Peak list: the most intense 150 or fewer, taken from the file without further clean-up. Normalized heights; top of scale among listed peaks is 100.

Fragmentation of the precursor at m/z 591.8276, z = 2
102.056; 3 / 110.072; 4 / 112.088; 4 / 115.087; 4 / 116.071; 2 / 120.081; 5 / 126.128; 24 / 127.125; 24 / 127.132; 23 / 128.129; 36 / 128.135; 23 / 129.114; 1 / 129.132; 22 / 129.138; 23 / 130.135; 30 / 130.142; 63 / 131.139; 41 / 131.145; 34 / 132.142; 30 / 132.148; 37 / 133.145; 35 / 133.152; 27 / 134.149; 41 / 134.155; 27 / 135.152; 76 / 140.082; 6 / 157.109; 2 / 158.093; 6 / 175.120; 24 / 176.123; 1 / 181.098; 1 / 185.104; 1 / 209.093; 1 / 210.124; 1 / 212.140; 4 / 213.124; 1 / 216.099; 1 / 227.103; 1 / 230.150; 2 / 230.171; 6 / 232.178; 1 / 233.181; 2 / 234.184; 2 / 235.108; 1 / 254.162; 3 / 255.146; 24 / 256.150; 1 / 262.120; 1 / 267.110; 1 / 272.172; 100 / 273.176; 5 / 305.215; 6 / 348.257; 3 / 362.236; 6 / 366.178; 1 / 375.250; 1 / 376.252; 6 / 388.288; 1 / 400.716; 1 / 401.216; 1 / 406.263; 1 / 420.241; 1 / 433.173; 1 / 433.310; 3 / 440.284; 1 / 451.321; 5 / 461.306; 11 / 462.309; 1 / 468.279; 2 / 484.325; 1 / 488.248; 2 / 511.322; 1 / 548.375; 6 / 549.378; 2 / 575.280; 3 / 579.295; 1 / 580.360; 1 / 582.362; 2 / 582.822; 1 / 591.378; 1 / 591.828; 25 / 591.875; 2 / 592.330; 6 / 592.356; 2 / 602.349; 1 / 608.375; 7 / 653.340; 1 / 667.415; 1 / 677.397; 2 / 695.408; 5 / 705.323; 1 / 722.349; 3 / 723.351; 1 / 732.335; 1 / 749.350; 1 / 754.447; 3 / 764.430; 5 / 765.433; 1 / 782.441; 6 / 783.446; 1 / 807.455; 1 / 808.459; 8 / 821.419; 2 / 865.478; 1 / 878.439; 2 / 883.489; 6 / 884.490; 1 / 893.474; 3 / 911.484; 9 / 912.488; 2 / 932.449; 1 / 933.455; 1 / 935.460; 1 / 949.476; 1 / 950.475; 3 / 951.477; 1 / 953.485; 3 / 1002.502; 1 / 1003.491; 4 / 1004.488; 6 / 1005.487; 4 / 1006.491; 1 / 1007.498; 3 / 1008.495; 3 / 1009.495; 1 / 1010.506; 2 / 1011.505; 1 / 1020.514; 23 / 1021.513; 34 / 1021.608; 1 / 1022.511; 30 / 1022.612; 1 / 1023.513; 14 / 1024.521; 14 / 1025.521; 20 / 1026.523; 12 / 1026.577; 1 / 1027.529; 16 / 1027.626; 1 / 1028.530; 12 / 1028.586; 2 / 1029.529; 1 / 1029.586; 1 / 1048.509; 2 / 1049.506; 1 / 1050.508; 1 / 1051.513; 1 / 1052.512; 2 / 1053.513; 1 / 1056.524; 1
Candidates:
1) [TMTpro]-GVFSSEPR: 99%
PTMs: a TMTpro tag on the N-terminus | Elemental formula: C46[13C]7H84N12[15N]2O16 | Mass error: +3.5 ppm | Matched intensity: 73% | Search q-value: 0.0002 | Precursor neutral mass: 1181.641 Da | Order taken from the database: none
Peaks accounted for: [(272.172, "y2"), (135.152, "reporter ion"), (130.142, "reporter ion"), (131.139, "reporter ion"), (134.149, "reporter ion"), (132.148, "reporter ion"), (128.129, "reporter ion"), (133.145, "reporter ion"), (131.145, "reporter ion"), (132.142, "reporter ion"), (130.135, "reporter ion"), (134.155, "reporter ion"), (133.152, "reporter ion"), (591.828, "precursor++"), (127.125, "reporter ion"), (126.128, "reporter ion"), (255.146, "y2-NH3"), (175.120, "y1"), (128.135, "reporter ion"), (129.138, "reporter ion"), (127.132, "reporter ion"), (129.132, "reporter ion"), (461.306, "b2"), (911.484, "b6"), (608.375, "b3"), (782.441, "b5"), (305.215, "tag ion"), (883.489, "a6"), (592.330, "precursor++ 13C"), (158.093, "y1-NH3"), (362.236, "b1"), (764.430, "b5-H2O"), (120.081, "imm. F"), (273.176, "y2 13C"), (695.408, "b4"), (112.088, "imm. R-NH3"), (433.310, "a2"), (722.349, "y6"), (893.474, "b6-H2O"), (254.162, "y2-H2O"), (575.280, "y5"), (102.056, "imm. E"), (754.447, "a5"), (488.248, "y4"), (677.397, "b4-H2O"), (821.419, "y7"), (912.488, "b6 13C"), (157.109, "y1-H2O"), (401.216, "y3"), (582.822, "precursor-H2O++"), (235.108, "internal FS"), (256.150, "y2-NH3 13C"), (723.351, "y6 13C"), (227.103, "internal EP"), (667.415, "a4"), (765.433, "b5-H2O 13C"), (705.323, "y6-NH3"), (783.446, "b5 13C"), (176.123, "y1 13C"), (884.490, "a6 13C"), (462.309, "b2 13C"), (129.114, "imm. R"), (209.093, "internal EP-H2O")]

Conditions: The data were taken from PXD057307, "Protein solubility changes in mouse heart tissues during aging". The biological source of the sample is Mus musculus. Conditions of this sample: material: heart tissue; fraction: 31. Proteins were cut into peptides with trypsin. Tandem mass spectra were obtained on Q Exactive HF by means of HCD fragmentation.